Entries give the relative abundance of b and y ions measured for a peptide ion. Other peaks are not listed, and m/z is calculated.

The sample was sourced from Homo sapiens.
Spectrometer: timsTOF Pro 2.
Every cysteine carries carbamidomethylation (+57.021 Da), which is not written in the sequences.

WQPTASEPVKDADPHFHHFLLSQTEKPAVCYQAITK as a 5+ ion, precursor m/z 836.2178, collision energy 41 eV
248.160;0.612 "y2"
315.145;0.466 "b2"
361.245;0.655 "y3"
527.273;1.000 "y9 2+"
560.340;0.336 "y5"
575.800;0.888 "y10 2+"
639.847;0.828 "y11 2+"
671.315;0.543 "b6"
830.392;0.862 "b15 2+"
862.438;0.828 "y15 2+"
883.434;0.396 "y7"
972.455;0.509 "b17 2+"
975.522;0.078 "y17 2+"
982.503;0.759 "y8"
996.479;0.431 "b9"
1049.056;0.664 "y18 2+"
1053.540;0.284 "y9"
1114.519;0.604 "b19 2+"
1117.586;0.811 "y19 2+"
1150.593;0.483 "y10"
1186.115;0.440 "y20 2+"
1239.600;0.448 "b11"
1310.638;0.414 "b12"

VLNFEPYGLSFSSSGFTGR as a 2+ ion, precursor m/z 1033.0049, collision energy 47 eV
474.271;1.000 "b4"
603.314;0.400 "b5"
711.342;0.733 "y7"
798.374;0.367 "y8"
920.451;0.433 "b8"
945.442;0.922 "y9"
1032.474;0.600 "y10"
1033.535;0.678 "b9"
1120.567;0.544 "b10"
1145.559;0.700 "y11"
1202.580;0.100 "y12"
1365.643;0.467 "y13"
1462.696;0.722 "y14"
1528.732;0.100 "b14"

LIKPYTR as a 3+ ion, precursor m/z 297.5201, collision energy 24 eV
276.167;0.531 "y2"
439.230;0.403 "y3"
452.323;0.256 "b4"
536.283;1.000 "y4"
664.378;0.135 "y5"

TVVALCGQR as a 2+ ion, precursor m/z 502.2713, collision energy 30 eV
300.192;0.450 "b3"
360.199;0.161 "y3"
371.229;0.334 "b4"
484.313;0.228 "b5"
520.230;0.611 "y4"
633.314;0.373 "y5"
704.351;0.431 "y6"
803.419;1.000 "y7"
902.488;0.170 "y8"

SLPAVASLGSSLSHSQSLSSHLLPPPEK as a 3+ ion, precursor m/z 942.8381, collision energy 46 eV
276.155;0.653 "y2"
298.176;0.483 "b3"
369.213;0.408 "b4"
373.208;0.531 "y3"
468.282;0.415 "b5"
470.261;0.599 "y4"
539.319;0.578 "b6"
567.314;0.762 "y5"
680.398;0.469 "y6"
739.435;0.415 "b8"
761.897;0.612 "b16 2+"
793.482;0.660 "y7"
828.939;0.326 "y15 2+"
861.955;0.435 "b18 2+"
872.455;0.735 "y16 2+"
883.488;0.435 "b10"
928.997;0.612 "y17 2+"
970.520;0.401 "b11"
1016.029;0.755 "y19 2+"
1017.516;0.789 "b21 2+"
1044.540;0.585 "y20 2+"
1074.058;0.538 "b22 2+"
1101.082;0.476 "y21 2+"
1104.605;0.156 "y10"
1130.600;0.122 "b23 2+"
1144.598;1.000 "y22 2+"
1170.636;0.197 "b13"
1180.116;0.531 "y23 2+"
1229.651;0.442 "y24 2+"
1304.721;0.136 "y12"
1313.695;0.490 "y26 2+"

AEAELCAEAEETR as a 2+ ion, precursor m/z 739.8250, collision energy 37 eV
401.167;0.613 "b4"
605.289;0.508 "y5"
674.281;0.242 "b6"
734.332;0.395 "y6"
745.319;0.807 "b7"
805.369;1.000 "y7"
965.399;0.089 "y8"
1078.483;0.371 "y9"
1278.563;0.185 "y11"

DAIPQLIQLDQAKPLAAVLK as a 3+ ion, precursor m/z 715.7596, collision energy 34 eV
260.197;1.000 "y2"
638.351;0.852 "b6"
711.476;0.792 "y7"
754.464;0.980 "y14 2+"
839.571;0.792 "y8"
875.035;0.842 "y16 2+"
923.562;0.544 "y17 2+"
1394.837;0.089 "y13"
1531.848;0.089 "b14"

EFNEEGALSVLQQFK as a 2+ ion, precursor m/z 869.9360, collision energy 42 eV
277.118;0.221 "b2"
294.181;0.200 "y2"
391.161;0.375 "b3"
422.240;0.170 "y3"
520.204;0.562 "b4"
550.298;0.598 "y4"
649.246;0.135 "b5"
663.382;0.707 "y5"
706.268;0.070 "b6"
762.451;0.339 "y6"
777.305;0.185 "b7"
849.483;1.000 "y7"
890.389;0.145 "b8"
962.567;0.446 "y8"
977.421;0.038 "b9"
1033.604;0.171 "y9"
1076.490;0.189 "b10"
1090.625;0.356 "y10"
1189.573;0.065 "b11"
1219.668;0.128 "y11"
1317.632;0.055 "b12"
1348.711;0.086 "y12"
1445.691;0.038 "b13"
1462.754;0.086 "y13"

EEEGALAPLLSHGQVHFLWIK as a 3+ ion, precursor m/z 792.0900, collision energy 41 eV
259.092;0.116 "b2"
260.197;0.072 "y2"
388.135;0.110 "b3"
445.157;0.142 "b4"
446.276;0.072 "y3"
516.194;0.182 "b5"
559.360;0.083 "y4"
564.322;0.083 "y9 2+"
629.278;0.122 "b6"
632.851;0.096 "y10 2+"
676.367;0.055 "y11 2+"
700.315;0.049 "b7"
706.429;0.059 "y5"
732.909;0.091 "y12 2+"
789.451;0.061 "y13 2+"
837.978;1.000 "y14 2+"
843.488;0.083 "y6"
873.496;0.314 "y15 2+"
910.452;0.078 "b9"
930.038;0.108 "y16 2+"
942.556;0.072 "y7"
965.557;0.206 "y17 2+"
994.067;0.150 "y18 2+"
1058.036;0.098 "b19 2+"
1058.589;0.159 "y19 2+"
1127.636;0.082 "y9"
1264.695;0.054 "y10"
1351.727;0.050 "y11"
1464.811;0.069 "y12"

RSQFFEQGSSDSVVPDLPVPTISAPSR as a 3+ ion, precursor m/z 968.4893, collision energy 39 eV
359.204;0.604 "y3"
512.793;0.729 "y10 2+"
675.375;0.907 "y13 2+"
724.909;1.000 "y14 2+"
731.405;0.333 "y7"
777.863;0.659 "b14 2+"
828.457;0.357 "y8"
883.903;0.744 "b16 2+"
1024.579;0.240 "y10"
1349.742;0.721 "y13"
1356.582;0.318 "b12"
1455.650;0.450 "b13"
1547.879;0.070 "y15"
1554.718;0.574 "b14"

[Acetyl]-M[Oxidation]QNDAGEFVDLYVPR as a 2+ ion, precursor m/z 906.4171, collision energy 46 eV
272.172;0.764 "y2"
318.112;0.436 "b2"
371.240;0.612 "y3"
432.155;0.788 "b3"
534.303;0.715 "y4"
547.182;0.721 "b4"
618.219;0.891 "b5"
647.388;0.964 "y5"
675.240;0.746 "b6"
762.414;0.673 "y6"
804.283;0.830 "b7"
861.483;0.849 "y7"
951.351;0.576 "b8"
1008.551;1.000 "y8"
1050.420;0.576 "b9"
1137.594;0.527 "y9"
1165.447;0.630 "b10"
1194.615;0.479 "y10"
1265.652;0.509 "y11"
1278.531;0.291 "b11"
1380.679;0.242 "y12"
1494.722;0.206 "y13"

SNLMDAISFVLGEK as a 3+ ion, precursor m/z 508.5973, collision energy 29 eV
333.177;0.424 "y3"
446.207;1.000 "b4"
545.329;0.612 "y5"
632.271;0.553 "b6"
692.398;0.412 "y6"
779.430;0.635 "y7"
1078.578;0.729 "y10"

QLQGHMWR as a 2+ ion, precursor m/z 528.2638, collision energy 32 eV
361.198;0.211 "y2"
370.208;0.518 "b3"
492.239;0.253 "y3"
564.289;0.218 "b5"
629.298;0.416 "y4"
686.319;1.000 "y5"
814.378;0.623 "y6"
881.409;0.190 "b7"
927.462;0.137 "y7"